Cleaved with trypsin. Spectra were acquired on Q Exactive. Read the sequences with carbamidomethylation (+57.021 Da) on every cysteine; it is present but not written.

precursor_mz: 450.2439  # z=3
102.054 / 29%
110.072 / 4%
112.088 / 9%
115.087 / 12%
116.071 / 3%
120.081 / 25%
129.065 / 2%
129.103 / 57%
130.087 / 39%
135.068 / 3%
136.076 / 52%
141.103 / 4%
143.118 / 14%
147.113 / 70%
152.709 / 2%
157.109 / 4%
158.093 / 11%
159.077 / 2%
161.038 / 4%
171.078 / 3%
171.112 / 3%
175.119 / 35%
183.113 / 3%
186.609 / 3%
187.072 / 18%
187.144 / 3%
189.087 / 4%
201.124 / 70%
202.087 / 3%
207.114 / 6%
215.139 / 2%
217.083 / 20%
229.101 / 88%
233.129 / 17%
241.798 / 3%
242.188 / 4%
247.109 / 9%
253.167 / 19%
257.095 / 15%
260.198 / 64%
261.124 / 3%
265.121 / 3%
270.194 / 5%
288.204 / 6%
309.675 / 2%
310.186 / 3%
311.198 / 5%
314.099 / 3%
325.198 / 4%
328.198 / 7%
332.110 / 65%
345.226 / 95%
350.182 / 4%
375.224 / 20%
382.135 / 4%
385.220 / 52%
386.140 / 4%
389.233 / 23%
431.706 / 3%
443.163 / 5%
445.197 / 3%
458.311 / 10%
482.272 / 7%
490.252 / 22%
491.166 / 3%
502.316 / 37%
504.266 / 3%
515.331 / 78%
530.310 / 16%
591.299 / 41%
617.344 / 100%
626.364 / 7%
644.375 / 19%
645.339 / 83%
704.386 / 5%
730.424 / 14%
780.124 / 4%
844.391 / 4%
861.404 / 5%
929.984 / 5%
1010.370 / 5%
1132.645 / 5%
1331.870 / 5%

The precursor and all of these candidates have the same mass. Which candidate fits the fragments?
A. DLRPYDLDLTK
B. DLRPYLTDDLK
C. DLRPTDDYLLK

Best fit: B
Matched b and y ions stand at 6 for A, 10 for B and 6 for C.

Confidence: 99%
Fragment matches: 147.113 = y1; 260.198 = y2; 375.224 = y3; 490.252 = y4; 591.299 = y5; 704.386 = y6; 617.344 = y10++; 385.220 = b3; 482.272 = b4; 645.339 = b5; 129.103 = y1-H2O; 130.087 = y1-NH3; 242.188 = y2-H2O; 233.129 = b4-NH3++; 201.124 = a2; 187.144 = int(LT-CO); 189.087 = int(TD-CO); 215.139 = int(LT); 217.083 = int(TD); 261.124 = int(PY); 270.194 = int(LR); 314.099 = int(TDD-H2O); 332.110 = int(TDD); 445.197 = int(LTDD); 530.310 = int(LRPY); 112.088 = imm(R-NH3); 136.076 = imm(Y)